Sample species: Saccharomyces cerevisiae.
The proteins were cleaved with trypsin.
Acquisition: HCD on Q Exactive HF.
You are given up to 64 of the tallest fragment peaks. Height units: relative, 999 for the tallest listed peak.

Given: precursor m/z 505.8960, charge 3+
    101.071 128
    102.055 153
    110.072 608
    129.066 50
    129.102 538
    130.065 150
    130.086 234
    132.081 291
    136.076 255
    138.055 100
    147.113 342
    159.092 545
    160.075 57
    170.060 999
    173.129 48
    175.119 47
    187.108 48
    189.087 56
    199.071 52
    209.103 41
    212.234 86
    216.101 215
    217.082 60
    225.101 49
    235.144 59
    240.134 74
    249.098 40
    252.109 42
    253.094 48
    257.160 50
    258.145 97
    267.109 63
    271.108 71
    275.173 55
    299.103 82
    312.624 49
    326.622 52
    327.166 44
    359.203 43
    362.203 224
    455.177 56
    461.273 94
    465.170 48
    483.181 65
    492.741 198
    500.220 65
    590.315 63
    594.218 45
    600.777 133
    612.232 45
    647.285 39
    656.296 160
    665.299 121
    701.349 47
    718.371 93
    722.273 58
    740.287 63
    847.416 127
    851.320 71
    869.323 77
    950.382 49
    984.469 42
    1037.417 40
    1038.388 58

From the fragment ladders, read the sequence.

Precursor m/z = 505.8960, charge = 3+, neutral mass = 1514.666 Da.

y ladder, read from the C-terminal end, beginning with water plus a proton (19.018):
y1 147.113: +128.095 = K
y2 275.173: +128.060 = Q
y3 362.203: +87.030 = S
y4 461.273: +99.070 = V
y5 590.315: +129.042 = E
y6 718.371: +128.056 = Q
y7 847.416: +129.045 = E
y8 984.469: +137.053 = H
Taking the last y ion from MH+ leaves 531.20 = unidentified residues

Result: <gap 531.20>HEQEVSQK, incomplete where a mass is shown.

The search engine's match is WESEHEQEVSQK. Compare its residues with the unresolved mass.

WESE weighs 531.197, for the gap of 531.20.
Its calculated mass is 1514.664 Da, and the precursor gives 1514.666.

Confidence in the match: 0.99
Peaks accounted for:
ion	m/z
immonium Q	101.071
immonium E	102.055
immonium H	110.072
y1-H2O	129.102
y1-NH3	130.086
y1	147.113
immonium W	159.092
internal-VS	187.108
internal-ES-CO	189.087
internal-ES-H2O	199.071
internal-ES	217.082
internal-EH-H2O	249.098
y2-H2O	257.160
y2-NH3	258.145
internal-EH	267.109
y2	275.173
y3	362.203
b7-NH3++	455.177
y4	461.273
internal-ESEH	483.181
y8++	492.741
precursor-NH3+++	500.220
y5	590.315
y10++	600.777
y11-H2O++	656.296
y11++	665.299
y6-NH3	701.349
y6	718.371
y7	847.416
y8	984.469
b8-NH3	1038.388